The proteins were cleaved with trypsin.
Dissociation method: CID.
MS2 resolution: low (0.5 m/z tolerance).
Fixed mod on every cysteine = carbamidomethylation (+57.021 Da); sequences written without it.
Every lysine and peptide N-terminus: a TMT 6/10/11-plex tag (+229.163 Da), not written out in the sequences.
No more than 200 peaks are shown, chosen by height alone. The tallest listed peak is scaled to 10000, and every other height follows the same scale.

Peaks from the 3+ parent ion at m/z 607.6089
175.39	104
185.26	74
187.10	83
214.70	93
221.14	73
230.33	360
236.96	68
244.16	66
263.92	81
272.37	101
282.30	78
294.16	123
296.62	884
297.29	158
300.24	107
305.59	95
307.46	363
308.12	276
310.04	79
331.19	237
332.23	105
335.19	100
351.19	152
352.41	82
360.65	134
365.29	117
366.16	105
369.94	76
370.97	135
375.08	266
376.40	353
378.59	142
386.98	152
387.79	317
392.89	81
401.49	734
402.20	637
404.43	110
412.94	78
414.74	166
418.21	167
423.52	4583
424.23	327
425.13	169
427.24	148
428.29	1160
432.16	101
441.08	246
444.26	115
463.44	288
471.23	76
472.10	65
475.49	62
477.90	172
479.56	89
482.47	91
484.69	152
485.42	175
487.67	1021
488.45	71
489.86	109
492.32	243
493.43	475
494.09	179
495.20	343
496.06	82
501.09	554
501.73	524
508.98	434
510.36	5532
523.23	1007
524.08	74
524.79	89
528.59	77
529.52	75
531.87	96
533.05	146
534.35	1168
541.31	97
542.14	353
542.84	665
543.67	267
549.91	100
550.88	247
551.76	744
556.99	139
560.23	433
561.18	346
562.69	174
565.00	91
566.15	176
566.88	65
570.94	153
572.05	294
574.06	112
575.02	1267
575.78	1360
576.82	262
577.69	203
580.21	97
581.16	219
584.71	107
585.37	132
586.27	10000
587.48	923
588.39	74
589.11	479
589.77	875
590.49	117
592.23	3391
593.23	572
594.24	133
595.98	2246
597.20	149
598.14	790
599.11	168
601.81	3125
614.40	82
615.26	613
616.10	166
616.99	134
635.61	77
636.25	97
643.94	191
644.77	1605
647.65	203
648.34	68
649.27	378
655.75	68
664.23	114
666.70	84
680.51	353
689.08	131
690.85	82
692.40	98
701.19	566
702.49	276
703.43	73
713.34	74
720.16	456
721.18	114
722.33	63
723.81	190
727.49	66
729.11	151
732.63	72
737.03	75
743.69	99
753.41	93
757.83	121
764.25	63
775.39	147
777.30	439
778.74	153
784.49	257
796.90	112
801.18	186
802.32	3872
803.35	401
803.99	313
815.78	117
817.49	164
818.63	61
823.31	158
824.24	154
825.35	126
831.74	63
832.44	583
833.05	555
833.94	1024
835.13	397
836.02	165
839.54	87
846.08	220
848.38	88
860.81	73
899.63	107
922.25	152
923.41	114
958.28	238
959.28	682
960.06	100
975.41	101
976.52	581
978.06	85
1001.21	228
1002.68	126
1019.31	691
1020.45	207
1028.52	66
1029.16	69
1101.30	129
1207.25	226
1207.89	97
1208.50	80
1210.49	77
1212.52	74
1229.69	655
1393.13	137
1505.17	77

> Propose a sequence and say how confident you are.
* TPGTDTPSDQPCCR	0.99

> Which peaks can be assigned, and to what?
m/z 495.20: y3
m/z 592.23: y4
m/z 296.62: y4²⁺
m/z 720.16: y5
m/z 1019.31: y8
m/z 510.36: y8²⁺
m/z 331.19: b1
m/z 428.29: b2
m/z 586.27: b4
m/z 701.19: b5
m/z 802.32: b6
m/z 1229.69: b10
m/z 615.26: b10²⁺
m/z 575.02: y4-NH3
m/z 601.81: parent-H2O³⁺
m/z 496.06: y3 iso1
m/z 593.23: y4 iso1
m/z 721.18: y5 iso1
m/z 803.35: b6 iso1
m/z 1020.45: y8 iso1

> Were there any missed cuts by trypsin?
Zero.

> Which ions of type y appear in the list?
y3, y4, y5 and y8.